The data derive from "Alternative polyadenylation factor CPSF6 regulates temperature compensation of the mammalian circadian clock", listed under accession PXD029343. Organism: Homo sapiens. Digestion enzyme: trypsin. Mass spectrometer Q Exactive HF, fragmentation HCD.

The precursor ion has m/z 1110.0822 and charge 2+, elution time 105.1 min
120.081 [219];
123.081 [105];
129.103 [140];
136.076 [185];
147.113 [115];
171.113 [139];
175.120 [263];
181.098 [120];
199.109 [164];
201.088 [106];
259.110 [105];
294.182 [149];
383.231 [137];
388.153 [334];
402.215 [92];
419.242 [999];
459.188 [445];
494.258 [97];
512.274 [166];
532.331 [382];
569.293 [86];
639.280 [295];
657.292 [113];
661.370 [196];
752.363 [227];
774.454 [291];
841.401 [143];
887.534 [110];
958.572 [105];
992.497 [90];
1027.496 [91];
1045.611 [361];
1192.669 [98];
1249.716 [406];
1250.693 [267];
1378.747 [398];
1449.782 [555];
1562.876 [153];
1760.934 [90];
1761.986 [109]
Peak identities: y1 at 175.12, y3 at 419.24, y4 at 532.33, y5 at 661.37, y6 at 774.45, y7 at 887.53, y8 at 958.57, y9 at 1045.61, y10 at 1192.67, y11 at 1249.72, y12 at 1378.75, y13 at 1449.78, y14 at 1562.88, b2 at 259.11, b3 at 388.15, b4 at 459.19, b6 at 657.29, b8 at 841.40, y3-NH3 at 402.22, b6-H2O at 639.28, b7-H2O at 752.36, internal PT-CO at 171.11, internal PT-H2O at 181.10, internal PT at 199.11, internal EA at 201.09, internal APTL at 383.23, internal PTLAE at 512.27, internal PTLAEG at 569.29, immonium F at 120.08
Candidate: [Gln->pyro-Glu]-QFEAPTLAEGFSAILEIPFR, probability 99%
Precursor mass error: +8.5 ppm
Share of listed intensity explained: 83%
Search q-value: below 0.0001
From protein: Bifunctional polynucleotide phosphatase/kinase (PNKP, Q96T60)
Species: Homo sapiens
Residues the ladder does not order: Q1-F2, P5-T6, P18-F19